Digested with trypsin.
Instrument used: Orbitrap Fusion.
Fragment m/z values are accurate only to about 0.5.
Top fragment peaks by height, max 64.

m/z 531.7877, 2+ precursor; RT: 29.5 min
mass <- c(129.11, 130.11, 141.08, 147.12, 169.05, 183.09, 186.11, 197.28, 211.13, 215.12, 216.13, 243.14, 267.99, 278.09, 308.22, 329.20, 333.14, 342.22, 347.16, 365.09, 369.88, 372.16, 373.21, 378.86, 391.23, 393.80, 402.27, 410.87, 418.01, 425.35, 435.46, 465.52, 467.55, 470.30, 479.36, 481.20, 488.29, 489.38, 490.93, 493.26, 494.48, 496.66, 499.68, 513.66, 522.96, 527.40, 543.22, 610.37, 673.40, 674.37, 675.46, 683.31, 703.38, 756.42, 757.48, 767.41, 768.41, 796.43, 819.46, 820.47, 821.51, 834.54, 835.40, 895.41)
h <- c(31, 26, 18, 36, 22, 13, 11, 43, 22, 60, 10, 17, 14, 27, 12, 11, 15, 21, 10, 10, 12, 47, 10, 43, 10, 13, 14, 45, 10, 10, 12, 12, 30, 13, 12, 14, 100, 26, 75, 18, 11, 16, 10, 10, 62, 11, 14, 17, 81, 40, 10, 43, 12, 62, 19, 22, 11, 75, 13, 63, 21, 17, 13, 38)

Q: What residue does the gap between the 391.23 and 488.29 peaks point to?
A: The peaks are 97.06 apart, matching proline (P) with residue mass 97.05.

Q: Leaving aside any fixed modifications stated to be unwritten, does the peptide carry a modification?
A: Yes, modified as follows: oxidation on M3.

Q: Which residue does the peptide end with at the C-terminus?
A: K = lysine.

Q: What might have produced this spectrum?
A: ELM[Oxidation]GKPLMK
Posterior probability: 0.99
Alternative assignments: none

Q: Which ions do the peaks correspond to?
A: 147.12 [y1], 278.09 [y2], 391.23 [y3], 488.29 [y4], 673.40 [y6], 820.47 [y7], 410.87 [y7^2], 467.55 [y8^2], 243.14 [b2], 129.11 [y1-18], 372.16 [b3-18], 767.41 [b7-18], 215.12 [a2], 522.96 [precursor-18^2], 489.38 [y4 isotope], 674.37 [y6 isotope], 821.51 [y7 isotope]

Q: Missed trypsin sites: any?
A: Zero.

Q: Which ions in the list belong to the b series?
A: b2.

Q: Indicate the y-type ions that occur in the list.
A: y1, y2, y3, y4, y6, y7 and y8.